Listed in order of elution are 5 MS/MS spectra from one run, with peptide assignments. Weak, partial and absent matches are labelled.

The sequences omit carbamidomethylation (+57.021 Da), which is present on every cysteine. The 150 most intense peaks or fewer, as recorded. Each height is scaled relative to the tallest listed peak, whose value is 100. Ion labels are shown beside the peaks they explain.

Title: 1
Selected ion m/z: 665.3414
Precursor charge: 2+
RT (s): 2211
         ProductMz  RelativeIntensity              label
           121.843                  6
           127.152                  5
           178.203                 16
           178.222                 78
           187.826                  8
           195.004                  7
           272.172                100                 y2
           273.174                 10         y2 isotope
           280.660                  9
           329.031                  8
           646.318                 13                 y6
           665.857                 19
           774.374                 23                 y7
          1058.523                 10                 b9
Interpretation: EALK[GG]QSATDPR - 0.90
Elemental formula: C54H92N18O21
Theoretical neutral mass: 1328.6684 Da
Error: -0.1 ppm
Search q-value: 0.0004

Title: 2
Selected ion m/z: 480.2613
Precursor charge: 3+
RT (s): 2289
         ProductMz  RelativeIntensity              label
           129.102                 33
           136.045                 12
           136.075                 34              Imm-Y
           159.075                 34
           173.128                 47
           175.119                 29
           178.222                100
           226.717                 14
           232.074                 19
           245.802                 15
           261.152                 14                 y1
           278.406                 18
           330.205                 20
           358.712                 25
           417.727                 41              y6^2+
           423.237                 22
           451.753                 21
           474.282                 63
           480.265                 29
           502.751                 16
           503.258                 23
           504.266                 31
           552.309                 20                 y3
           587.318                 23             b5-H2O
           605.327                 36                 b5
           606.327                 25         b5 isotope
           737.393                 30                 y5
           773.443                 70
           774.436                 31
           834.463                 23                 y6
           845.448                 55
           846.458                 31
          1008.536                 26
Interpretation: KFVETPGQKYK[GG] - 0.65; alternatively KFVETPGQK[GG]YK - 0.25

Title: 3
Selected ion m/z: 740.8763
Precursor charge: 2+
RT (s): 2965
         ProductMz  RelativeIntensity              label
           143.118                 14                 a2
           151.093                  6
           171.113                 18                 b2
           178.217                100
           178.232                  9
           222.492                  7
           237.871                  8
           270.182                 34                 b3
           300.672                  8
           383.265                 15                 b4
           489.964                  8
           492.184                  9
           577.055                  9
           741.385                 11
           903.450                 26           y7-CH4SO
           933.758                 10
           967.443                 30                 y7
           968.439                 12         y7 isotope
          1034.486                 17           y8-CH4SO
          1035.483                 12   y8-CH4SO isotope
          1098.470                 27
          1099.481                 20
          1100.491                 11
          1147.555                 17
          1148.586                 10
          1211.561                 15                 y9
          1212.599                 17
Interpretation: AVVLMGK[GG]NTM[Oxidation]MR - 0.45; alternatively AVVLMGK[GG]NTMM[Oxidation]R - 0.45

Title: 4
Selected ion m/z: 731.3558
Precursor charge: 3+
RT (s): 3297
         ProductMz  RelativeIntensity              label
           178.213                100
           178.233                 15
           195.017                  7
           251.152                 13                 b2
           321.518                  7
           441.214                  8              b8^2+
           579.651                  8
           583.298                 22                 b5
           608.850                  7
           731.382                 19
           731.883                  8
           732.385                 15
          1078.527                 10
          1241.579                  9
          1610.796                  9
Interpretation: HLFGQPNSAYDFK[GG]TNNPK - 0.55; alternatively HLFGQPNSAYDFKTNNPK[GG] - 0.05

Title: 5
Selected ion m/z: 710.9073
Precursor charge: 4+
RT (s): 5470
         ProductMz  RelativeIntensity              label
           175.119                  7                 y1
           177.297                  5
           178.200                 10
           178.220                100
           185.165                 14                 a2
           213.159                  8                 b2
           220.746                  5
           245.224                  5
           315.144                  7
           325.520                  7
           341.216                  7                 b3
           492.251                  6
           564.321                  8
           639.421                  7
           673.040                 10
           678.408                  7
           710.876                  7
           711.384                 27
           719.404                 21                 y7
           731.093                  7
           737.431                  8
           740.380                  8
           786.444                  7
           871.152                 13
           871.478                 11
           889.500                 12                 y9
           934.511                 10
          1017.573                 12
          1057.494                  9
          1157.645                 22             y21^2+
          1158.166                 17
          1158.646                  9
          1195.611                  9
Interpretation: IVQWPAITYKPLLDK[GG]AGLGSITSVR - 0.65; alternatively IVQWPAITYK[GG]PLLDKAGLGSITSVR - 0.25

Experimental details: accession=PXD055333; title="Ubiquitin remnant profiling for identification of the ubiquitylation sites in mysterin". The sample was obtained from Homo sapiens. Recorded for this sample: strain: HEK293T; material: cells; genotype: mysterin RING finger mutant (H4014N) overexpression; extract: K-ε-GG ubiquitin remnant peptide enrichment. enzyme=trypsin. Fragmentation was carried out by HCD, with Orbitrap Fusion Lumos as the instrument.